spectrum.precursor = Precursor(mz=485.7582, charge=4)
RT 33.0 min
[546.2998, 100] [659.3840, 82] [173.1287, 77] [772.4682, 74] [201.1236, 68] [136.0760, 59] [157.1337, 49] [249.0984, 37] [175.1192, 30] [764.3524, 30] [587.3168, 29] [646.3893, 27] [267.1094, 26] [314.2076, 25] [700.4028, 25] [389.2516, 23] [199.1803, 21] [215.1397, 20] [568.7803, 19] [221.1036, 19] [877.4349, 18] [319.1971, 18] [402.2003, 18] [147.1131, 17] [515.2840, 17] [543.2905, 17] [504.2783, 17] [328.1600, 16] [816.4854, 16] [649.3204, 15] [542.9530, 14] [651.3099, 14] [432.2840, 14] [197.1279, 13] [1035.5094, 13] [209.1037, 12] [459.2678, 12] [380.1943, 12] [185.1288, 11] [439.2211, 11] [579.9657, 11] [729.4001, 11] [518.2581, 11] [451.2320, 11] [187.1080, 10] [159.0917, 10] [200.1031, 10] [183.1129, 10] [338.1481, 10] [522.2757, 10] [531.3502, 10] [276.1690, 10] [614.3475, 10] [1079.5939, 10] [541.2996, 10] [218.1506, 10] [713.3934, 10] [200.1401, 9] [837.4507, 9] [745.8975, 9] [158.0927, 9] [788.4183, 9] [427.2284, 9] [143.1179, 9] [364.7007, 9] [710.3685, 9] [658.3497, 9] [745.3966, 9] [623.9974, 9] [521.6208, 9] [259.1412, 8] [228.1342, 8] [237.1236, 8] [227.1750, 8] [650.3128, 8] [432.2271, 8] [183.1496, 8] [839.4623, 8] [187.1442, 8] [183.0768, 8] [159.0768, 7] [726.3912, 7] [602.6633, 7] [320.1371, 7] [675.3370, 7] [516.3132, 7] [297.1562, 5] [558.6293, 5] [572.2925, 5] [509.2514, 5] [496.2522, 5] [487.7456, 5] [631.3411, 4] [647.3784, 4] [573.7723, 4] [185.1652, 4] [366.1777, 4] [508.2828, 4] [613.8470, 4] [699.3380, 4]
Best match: ALEHAFKLEHIM[+15.9949]DLTR
Posterior probability: 0.90
Modified residues: oxidation on M12; Bond coverage: 9 of 15; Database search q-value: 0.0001; Protein's organism: Mus musculus; Order not fixed by the main ion series: A1-L2, A5-K7, L8-I11
Annotated peaks:
- 157.1337: a2
- 158.0927: y1-NH3
- 175.1192: y1
- 185.1288: b2
- 259.1412: y2-NH3
- 276.1690: y2
- 389.2516: y3
- 451.2320: b4
- 504.2783: y4
- 542.9530: y13^3
- 543.2905: y13^3+i
- 572.2925: y9^2
- 587.3168: y5-CH4SO
- 651.3099: y5
- 700.4028: y6-CH4SO
- 713.3934: y12-CH4SO^2
- 745.3966: y12^2
- 745.8975: y12^2+i

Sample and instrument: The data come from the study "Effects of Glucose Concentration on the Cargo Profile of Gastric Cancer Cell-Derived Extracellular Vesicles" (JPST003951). The sample is from Mus musculus. Experimental condition: strain: GAN-KP gastric cancer cells; material: extracellular vesicles from conditioned medium. The proteins were cleaved with trypsin. Spectrometer: Q Exactive.